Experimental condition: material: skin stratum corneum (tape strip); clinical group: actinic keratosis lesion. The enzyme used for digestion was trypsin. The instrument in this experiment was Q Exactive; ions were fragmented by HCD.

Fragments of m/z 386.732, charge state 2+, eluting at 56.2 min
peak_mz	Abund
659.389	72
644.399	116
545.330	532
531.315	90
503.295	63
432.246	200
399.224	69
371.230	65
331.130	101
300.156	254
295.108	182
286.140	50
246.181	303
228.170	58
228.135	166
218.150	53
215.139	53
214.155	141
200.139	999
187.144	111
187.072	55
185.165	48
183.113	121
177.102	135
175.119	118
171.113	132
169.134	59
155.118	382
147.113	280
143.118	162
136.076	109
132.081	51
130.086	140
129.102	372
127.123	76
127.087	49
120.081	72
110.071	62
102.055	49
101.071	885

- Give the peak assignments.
  147.113 [y1+ +K], 246.181 [y2+ +V], 432.246 [y4+ +GE], 545.330 [y5+ +L], 644.399 [y6+ +V], 228.135 [b2+ +[Carbamidomethyl]-AV], 129.102 [y1-H2O+], 130.086 [y1-NH3+], 228.170 [y2-H2O+], 101.071 [a1+], 200.139 [a2+], 143.118 [int. LG-CO], 171.113 [int. LG], 187.072 [int. GE], 286.140 [int. GEV], 300.156 [int. LGE], 399.224 [int. VLGE], 102.055 [immonium E]

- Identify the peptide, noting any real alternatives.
  [Carbamidomethyl]-AVLGEVK
Estimated confidence: 85%
Alternative assignments: -

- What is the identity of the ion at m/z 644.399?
  The identity of the m/z 644.399 peak is y6+: the last 6 residues (VLGEVK), charge 1+.